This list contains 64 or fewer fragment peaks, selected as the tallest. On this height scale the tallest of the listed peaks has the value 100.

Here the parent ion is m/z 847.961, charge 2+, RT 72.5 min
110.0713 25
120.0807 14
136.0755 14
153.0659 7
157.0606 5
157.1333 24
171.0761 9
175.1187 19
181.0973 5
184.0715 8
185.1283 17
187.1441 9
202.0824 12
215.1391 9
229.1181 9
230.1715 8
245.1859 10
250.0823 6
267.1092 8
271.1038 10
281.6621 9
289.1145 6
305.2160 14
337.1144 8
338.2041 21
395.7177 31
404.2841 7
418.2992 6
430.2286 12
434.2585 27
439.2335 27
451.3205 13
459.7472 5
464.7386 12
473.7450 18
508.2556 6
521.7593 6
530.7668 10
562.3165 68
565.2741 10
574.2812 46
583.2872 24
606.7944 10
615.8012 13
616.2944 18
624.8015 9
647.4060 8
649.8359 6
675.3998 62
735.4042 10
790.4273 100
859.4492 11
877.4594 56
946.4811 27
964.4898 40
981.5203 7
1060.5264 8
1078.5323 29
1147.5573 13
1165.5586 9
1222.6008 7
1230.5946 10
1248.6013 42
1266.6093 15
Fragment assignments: int IA-CO = 157.13; int SN-H2O = 184.07; int IA = 185.13; int TI-CO = 187.14; int SN = 202.08; int TI = 215.14; int LD = 229.12; y2 = 245.19; int SSN-H2O = 271.10; int SSN = 289.11; intact tag = 305.22; b1 = 434.26; b2 = 562.32; a3 = 647.41; b3 = 675.40; b4 = 790.43; b5-H2O = 859.45; b5 = 877.46; b6-H2O = 946.48; b6 = 964.49; b7-H2O = 1060.53; b7 = 1078.53; b8-H2O = 1147.56; b8 = 1165.56; b9-H2O = 1248.60; b9 = 1266.61
Candidate sequences:
#1 [+304.2071]-EQLDSSNSTIAIL [0.99]
Mods: a TMTpro tag on the N-terminus
Elemental formula: C66[13C]7H124N16[15N]2O27
Monoisotopic mass: 1693.9059 Da
Explained intensity: 57%
Bond coverage: 10 of 12
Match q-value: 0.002
Protein match: General vesicular transport factor p115 (USO1, O60763)
Location: 876-888
Precursor neutral mass: 1693.907 Da

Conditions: Species sampled: Homo sapiens. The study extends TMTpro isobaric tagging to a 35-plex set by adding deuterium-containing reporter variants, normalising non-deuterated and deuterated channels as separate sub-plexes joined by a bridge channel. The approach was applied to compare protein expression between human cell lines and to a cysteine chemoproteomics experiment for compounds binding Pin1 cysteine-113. Digestion was done with trypsin. These are HCD spectra.